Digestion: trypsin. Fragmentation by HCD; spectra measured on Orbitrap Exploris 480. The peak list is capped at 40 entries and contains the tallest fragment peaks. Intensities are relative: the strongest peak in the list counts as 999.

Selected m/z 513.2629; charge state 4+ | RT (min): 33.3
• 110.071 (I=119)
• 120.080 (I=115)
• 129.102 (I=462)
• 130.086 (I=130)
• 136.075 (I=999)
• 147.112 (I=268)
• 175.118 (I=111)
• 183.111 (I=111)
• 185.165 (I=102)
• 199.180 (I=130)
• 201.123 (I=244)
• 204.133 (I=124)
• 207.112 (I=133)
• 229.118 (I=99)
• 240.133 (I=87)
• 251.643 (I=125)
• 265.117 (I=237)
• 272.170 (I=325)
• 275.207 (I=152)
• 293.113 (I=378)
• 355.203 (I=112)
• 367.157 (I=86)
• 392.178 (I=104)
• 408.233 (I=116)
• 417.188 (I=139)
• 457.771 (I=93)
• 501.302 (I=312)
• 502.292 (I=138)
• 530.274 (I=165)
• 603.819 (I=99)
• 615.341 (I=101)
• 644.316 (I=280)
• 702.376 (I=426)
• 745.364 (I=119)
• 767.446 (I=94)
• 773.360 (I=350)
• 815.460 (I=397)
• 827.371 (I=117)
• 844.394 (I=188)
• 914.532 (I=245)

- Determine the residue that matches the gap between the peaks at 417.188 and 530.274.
  That is a gap of 113.086, so it matches leucine or isoleucine (L/I) (residue mass 113.084).

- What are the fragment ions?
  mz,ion
147.112,y1
275.207,y2
501.302,y4
615.341,y5
702.376,y6
815.460,y7
408.233,y7++
914.532,y8
457.771,y8++
603.819,y10++
417.188,b3
530.274,b4
644.316,b5
773.360,b6
844.394,b7
129.102,y1-H2O
130.086,y1-NH3
827.371,b7-NH3
745.364,a6
183.111,internal LS-H2O
201.123,internal LS
229.118,internal EV
265.117,internal YE-CO
293.113,internal YE
392.178,internal YEV
136.075,Y immonium

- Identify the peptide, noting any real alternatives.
  1. MREINEAYEVLSNPEKK	confident, 99%

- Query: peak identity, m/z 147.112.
  You are looking at y1 at m/z 147.112, which corresponds to the last residue (K), charge 1+.

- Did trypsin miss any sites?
  2 left uncut: after R2 and K16.

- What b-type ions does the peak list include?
  b3, b4, b5, b6 and b7.